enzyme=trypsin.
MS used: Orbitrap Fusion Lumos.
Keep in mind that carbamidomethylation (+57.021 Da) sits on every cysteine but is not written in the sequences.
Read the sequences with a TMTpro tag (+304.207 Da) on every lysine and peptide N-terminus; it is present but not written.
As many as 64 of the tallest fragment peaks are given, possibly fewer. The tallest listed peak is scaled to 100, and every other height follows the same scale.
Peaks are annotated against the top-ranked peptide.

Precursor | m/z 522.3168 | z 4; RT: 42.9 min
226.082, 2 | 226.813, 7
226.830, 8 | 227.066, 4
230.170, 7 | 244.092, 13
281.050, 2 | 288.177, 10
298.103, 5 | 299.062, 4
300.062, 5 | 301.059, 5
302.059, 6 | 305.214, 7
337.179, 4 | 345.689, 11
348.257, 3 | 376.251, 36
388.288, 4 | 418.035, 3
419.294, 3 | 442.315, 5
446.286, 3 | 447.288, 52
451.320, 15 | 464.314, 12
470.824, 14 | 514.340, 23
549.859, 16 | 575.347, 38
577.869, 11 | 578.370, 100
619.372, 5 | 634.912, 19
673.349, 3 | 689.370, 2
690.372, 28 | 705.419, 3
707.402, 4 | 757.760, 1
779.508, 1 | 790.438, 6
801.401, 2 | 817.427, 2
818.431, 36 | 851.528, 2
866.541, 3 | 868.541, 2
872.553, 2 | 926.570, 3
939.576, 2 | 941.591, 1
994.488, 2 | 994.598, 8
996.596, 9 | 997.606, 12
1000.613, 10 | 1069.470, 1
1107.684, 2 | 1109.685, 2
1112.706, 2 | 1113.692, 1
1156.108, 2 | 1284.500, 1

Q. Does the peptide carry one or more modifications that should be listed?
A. No reportable modification.

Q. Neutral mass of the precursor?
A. It comes to 2085.238 Da, via (m/z − 1.00728) × 4.

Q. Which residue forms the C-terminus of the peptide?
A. Lysine (K).

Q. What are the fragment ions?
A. y1 = 451.320; y2 2+ = 442.315; y3 2+ = 470.824; y4 2+ = 514.340; y5 2+ = 549.859; y6 2+ = 578.370; y7 2+ = 634.912; b1 = 376.251; b2 = 447.288; b3 = 575.347; b4 = 690.372; b5 = 818.431; b4-NH3 = 673.349; b5-NH3 = 801.401; a1 = 348.257; a2 = 419.294; a5 = 790.438; QD internal = 244.092; intact tag = 305.214

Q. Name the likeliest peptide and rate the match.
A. {"AAQDQIGASGKK": "confident"}

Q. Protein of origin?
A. oxoglutarate dehydrogenase (succinyl-transferring) (sucA, Q6MJP2), residues 300 to 311.